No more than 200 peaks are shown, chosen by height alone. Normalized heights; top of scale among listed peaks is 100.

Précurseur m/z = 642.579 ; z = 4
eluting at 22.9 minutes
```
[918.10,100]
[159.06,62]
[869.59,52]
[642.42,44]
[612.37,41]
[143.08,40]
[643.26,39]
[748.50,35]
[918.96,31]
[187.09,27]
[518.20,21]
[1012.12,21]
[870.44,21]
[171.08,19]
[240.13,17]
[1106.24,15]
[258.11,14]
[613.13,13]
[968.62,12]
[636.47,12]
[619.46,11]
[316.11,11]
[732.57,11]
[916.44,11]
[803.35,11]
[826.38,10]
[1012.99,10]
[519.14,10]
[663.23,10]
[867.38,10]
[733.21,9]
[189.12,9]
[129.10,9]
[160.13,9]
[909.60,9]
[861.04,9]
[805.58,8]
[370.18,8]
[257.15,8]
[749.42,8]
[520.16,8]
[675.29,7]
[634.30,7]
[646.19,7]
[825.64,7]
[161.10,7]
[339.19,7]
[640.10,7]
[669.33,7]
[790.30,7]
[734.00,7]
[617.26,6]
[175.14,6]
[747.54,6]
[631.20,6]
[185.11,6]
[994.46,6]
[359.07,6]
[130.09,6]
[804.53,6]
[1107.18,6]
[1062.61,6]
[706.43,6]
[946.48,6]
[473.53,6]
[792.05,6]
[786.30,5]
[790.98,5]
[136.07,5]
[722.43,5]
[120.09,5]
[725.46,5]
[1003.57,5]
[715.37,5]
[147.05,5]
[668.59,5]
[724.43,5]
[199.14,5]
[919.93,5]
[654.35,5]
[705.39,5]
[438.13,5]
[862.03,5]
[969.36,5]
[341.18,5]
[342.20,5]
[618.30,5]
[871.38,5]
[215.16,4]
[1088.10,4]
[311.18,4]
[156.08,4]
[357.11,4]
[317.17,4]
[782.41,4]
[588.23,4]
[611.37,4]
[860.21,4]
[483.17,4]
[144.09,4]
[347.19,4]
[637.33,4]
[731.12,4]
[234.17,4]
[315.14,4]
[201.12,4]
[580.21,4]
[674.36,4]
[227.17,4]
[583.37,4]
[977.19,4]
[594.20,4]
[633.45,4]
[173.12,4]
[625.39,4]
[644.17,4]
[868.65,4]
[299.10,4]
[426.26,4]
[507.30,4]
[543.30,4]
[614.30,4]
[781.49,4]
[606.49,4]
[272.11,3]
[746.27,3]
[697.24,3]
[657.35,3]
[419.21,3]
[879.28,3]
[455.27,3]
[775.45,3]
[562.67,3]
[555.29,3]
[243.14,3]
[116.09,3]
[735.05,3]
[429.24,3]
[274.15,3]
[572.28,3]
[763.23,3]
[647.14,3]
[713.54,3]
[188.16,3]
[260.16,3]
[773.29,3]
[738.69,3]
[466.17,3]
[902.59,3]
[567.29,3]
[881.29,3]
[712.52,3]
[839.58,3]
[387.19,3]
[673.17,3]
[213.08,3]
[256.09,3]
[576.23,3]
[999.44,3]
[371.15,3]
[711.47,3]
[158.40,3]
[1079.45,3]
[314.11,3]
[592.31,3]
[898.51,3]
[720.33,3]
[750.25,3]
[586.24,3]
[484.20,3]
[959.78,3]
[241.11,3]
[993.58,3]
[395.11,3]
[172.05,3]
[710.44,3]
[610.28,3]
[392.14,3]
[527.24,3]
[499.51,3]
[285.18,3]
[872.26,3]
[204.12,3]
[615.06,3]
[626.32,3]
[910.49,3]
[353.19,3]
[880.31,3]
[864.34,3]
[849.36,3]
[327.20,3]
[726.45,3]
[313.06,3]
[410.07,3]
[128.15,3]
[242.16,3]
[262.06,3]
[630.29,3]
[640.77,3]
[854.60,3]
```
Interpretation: GISVSTSTPSADQVLNHLEHYRR (prob. 99%)
PTMs: none | Elemental formula: C109H175N35O37 | Calculated mass: 2566.2888 Da | Matched intensity: 26% | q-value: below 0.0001 | Protein match: Integrator complex subunit 3 (IntS3, Q7PLS8) | Location: 930-952 | Measured neutral mass: 2566.287 Da | Order not shown by the fragments: G1-I2, S5-T6, A11-V14, L15-E19, H20-R22
What each peak is:
mz,ion
136.07,Y immonium
143.08,a2
171.08,b2
175.14,y1
240.13,b3-H2O
258.11,b3
316.11,y4^2+
612.37,y15^3+
619.46,y9^2+
733.21,y11^2+ or b8
826.38,y13^2+
869.59,y14^2+
918.10,y15^2+
968.62,y16^2+
1012.12,y17^2+
1106.24,y19^2+

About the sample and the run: Species in the dataset: Drosophila melanogaster and Homo sapiens. Sample details: strain: S2. Protease used: trypsin. Instrument | Orbitrap Fusion. MS2 resolution: low (0.5 m/z tolerance).